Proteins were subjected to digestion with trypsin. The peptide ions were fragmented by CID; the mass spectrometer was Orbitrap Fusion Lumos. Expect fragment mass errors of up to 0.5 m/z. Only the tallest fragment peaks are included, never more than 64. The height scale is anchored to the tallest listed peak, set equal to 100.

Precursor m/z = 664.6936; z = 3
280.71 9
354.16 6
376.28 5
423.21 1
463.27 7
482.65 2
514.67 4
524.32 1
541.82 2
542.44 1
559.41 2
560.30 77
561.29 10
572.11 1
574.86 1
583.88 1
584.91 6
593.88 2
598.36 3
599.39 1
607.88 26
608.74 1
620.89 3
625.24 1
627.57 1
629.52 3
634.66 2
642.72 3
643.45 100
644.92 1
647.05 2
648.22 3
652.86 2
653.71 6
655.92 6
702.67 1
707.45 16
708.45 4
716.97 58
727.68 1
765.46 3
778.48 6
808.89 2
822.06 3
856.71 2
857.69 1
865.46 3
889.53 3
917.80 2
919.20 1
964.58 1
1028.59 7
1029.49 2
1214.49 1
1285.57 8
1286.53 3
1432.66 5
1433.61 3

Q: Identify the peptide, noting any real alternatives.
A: (+229.16)-IGTSNYYWAFPSK(+229.16) 99%

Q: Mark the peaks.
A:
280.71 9 y3 2+
354.16 6 y4 2+
376.28 5 y1
423.21 1 ?
463.27 7 y2
482.65 2 ?
514.67 4 b7 2+
524.32 1 ?
541.82 2 ?
542.44 1 ?
559.41 2 ?
560.30 77 y3
561.29 10 y3 iso1
572.11 1 ?
574.86 1 ?
583.88 1 ?
584.91 6 ?
593.88 2 ?
598.36 3 ?
599.39 1 ?
607.88 26 b8 2+
608.74 1 ?
620.89 3 ?
625.24 1 ?
627.57 1 ?
629.52 3 ?
634.66 2 ?
642.72 3 ?
643.45 100 b9 2+
644.92 1 ?
647.05 2 ?
648.22 3 ?
652.86 2 ?
653.71 6 ?
655.92 6 ?
702.67 1 ?
707.45 16 y4
708.45 4 y4 iso1
716.97 58 b10 2+
727.68 1 ?
765.46 3 b11 2+
778.48 6 y5
808.89 2 ?
822.06 3 ?
856.71 2 ?
857.69 1 ?
865.46 3 b6
889.53 3 ?
917.80 2 ?
919.20 1 ?
964.58 1 y6
1028.59 7 b7
1029.49 2 b7 iso1
1214.49 1 ?
1285.57 8 b9
1286.53 3 b9 iso1
1432.66 5 b10
1433.61 3 b10 iso1

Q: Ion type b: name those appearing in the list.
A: b6, b7, b8, b9, b10 and b11.

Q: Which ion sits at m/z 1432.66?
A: Ion b10 is the peak at m/z 1432.66: the first 10 residues (IGTSNYYWAF), charge 1+.

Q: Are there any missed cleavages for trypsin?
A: No missed cleavages.

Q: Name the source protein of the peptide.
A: Meiotic nuclear division protein 1 homolog (MND1, Q9BWT6), residues 65 to 77.